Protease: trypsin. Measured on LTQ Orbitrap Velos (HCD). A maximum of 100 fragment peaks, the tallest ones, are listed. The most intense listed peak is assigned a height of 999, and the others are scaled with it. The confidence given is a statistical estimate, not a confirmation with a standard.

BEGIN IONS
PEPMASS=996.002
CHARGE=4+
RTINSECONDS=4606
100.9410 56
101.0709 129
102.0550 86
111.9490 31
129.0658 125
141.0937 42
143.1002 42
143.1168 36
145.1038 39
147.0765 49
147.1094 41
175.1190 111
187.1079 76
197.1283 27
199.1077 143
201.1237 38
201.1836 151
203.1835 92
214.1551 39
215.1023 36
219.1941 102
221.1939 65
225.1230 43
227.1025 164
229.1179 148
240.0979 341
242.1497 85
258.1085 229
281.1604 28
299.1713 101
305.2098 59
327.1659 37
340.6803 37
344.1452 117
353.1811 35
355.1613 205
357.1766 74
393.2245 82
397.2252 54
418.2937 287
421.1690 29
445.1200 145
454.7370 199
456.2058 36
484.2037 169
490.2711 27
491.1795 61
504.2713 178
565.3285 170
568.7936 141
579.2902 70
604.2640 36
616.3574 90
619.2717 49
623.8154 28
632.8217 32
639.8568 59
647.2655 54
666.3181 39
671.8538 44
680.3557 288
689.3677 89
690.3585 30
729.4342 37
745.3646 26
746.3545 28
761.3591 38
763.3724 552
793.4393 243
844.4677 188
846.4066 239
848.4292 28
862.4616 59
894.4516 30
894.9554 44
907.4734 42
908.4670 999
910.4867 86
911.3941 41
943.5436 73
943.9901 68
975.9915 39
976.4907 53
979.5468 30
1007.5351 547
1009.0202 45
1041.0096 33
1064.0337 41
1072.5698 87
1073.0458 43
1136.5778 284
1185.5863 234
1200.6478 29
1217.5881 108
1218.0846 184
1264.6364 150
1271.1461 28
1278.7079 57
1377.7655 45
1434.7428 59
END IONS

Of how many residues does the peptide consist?
Its length is 29 residues.

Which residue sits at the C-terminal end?
Arginine, written R.

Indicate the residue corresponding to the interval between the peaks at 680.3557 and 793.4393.
The gap equals 113.0836 and corresponds to leucine or isoleucine (L/I), which has a residue mass of 113.0841.

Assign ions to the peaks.
175.1190 -> y1, 393.2245 -> y3, 579.2902 -> y5, 666.3181 -> y6, 763.3724 -> y7, 671.8538 -> y9++, 894.4516 -> y13++, 975.9915 -> y14++, 1217.5881 -> y18++, 418.2937 -> b1, 565.3285 -> b2, 680.3557 -> b3, 793.4393 -> b4, 908.4670 -> b5, 1007.5351 -> b6, 1136.5778 -> b7, 1264.6364 -> b8, 1434.7428 -> b10, 745.3646 -> y7-H2O, 746.3545 -> y7-NH3, 846.4066 -> y8-CH4SO, 1278.7079 -> y9-CH4SO, 639.8568 -> y9-CH4SO++, 1377.7655 -> y10-CH4SO, 862.4616 -> y13-CH4SO++, 943.9901 -> y14-CH4SO++, 1185.5863 -> y18-CH4SO++, 616.3574 -> b3-CH4SO, 729.4342 -> b4-CH4SO, 844.4677 -> b5-CH4SO, 943.5436 -> b6-CH4SO, 1072.5698 -> b7-CH4SO, 1200.6478 -> b8-CH4SO, 979.5468 -> a6, 187.1079 -> internal DV-CO, 199.1077 -> internal PE-CO, 201.1237 -> internal DL-CO, 214.1551 -> internal QL-CO, 215.1023 -> internal DV, 227.1025 -> internal PE, 229.1179 -> internal DL, 240.0979 -> internal EQ-H2O, 242.1497 -> internal QL, 258.1085 -> internal EQ, 299.1713 -> internal QLG, 344.1452 -> internal DLD, 355.1613 -> internal PEQ, 357.1766 -> internal VEQ, 421.1690 -> internal QEY, 484.2037 -> internal PEQE, 491.1795 -> internal M(+15.99)DLD, 647.2655 -> internal PEQEY, 101.0709 -> imm. Q, 102.0550 -> imm. E, 305.2098 -> intact tag, 894.9554 -> y13++ iso1, 976.4907 -> y14++ iso1, 1218.0846 -> y18++ iso1

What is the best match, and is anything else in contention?
#1 (+304.21)-LM(+15.99)DLDVEQLGIPEQEYSC(+57.02)VVK(+304.21)M(+15.99)PSGEFAR - 99%

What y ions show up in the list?
y1, y3, y5, y6, y7, y9, y13, y14 and y18.

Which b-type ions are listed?
b1, b2, b3, b4, b5, b6, b7, b8 and b10.

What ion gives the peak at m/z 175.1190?
Ion y1 is the peak at m/z 175.1190: the last residue (R), charge 1+.